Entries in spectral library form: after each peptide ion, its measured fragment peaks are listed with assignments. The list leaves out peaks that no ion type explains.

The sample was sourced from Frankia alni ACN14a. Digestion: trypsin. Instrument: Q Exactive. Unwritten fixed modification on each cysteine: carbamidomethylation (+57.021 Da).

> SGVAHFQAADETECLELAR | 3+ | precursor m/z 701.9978
(175.119,24) y1+
(187.071,6) int AD
(203.103,7) int ET-CO
(209.104,4) int AH
(213.087,9) int ET-H2O
(217.082,4) int DE-CO
(229.130,5) y2-NH3+
(231.098,8) int ET
(243.135,6) int LE
(244.129,6) b3+
(245.077,15) int DE
(246.156,23) y2+
(258.109,5) int AAD
(328.114,10) int DET-H2O
(346.122,4) int DET
(356.175,4) int AHF
(359.240,36) y3+
(381.202,7) y6++
(391.187,4) b8-NH3++
(399.699,8) b8++
(403.165,7) int ECL
(424.232,7) a5+
(435.221,4) b9++
(452.225,17) b5+
(470.272,4) y4-H2O+
(488.283,61) y4+
(492.731,11) b10++
(571.299,5) a6+
(598.769,6) b12-H2O++
(599.293,20) b6+
(601.368,51) y5+
(607.774,4) b12++
(663.293,4) b13-H2O++
(727.353,28) b7+
(761.398,100) y6+
(770.397,5) a8+
(798.390,33) b8+
(869.427,36) b9+
(872.432,11) y7-H2O+
(890.440,59) y7+
(984.455,38) b10+
(991.490,41) y8+
(1102.516,9) y9-H2O+
(1113.498,23) b11+
(1120.534,11) y9+
(1196.528,9) b12-H2O+
(1214.544,5) b12+
(1217.552,5) y10-H2O+
(1235.559,15) y10+
(1343.585,8) b13+
Reliability: 99%

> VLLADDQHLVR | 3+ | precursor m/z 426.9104
(101.071,11) imm(Q)
(110.072,15) imm(H)
(175.119,60) y1+
(185.165,100) a2+
(213.160,36) b2+
(274.188,21) y2+
(300.156,14) int LAD
(318.187,15) y5-NH3++
(384.212,17) y6++
(387.272,19) y3+
(433.214,7) y7-NH3++
(441.726,35) y7++
(477.242,51) y8++
(524.333,29) y4+
(533.787,28) y9++
(635.365,7) y5-NH3+
(767.420,18) y6+
(882.444,38) y7+
(953.483,32) y8+
Reliability: 99%

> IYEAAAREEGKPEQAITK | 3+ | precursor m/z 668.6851
(147.112,6) y1+
(186.123,4) int GK
(227.103,5) int PE
(230.150,4) y2-H2O+
(248.160,13) y2+
(249.160,84) a2+
(265.118,6) int YE-CO
(277.155,30) b2+
(293.113,7) int YE
(355.160,7) int PEQ
(361.244,4) y3+
(364.151,4) int YEA
(393.722,14) y7++
(406.197,8) b3+
(426.197,8) int PEQA
(432.282,5) y4+
(539.284,7) int PEQAI
(560.340,6) y5+
(630.990,9) y17+++
(689.385,3) y6+
(728.889,5) y13++
(729.395,7) y13++ isotope
(764.411,12) y14++
(786.436,42) y7+
(791.411,5) y15-NH3++
(799.929,43) y15++
(822.406,6) b15++
(855.443,12) y16-H2O++
(855.943,14) y16-NH3++
(864.450,100) y16++
(936.978,3) y17-H2O++
(937.475,6) y17-NH3++
(945.983,74) y17++
(971.548,5) y9+
(1033.496,7) b9+
(1090.521,4) b10+
(1218.609,10) b11+
Reliability: 99%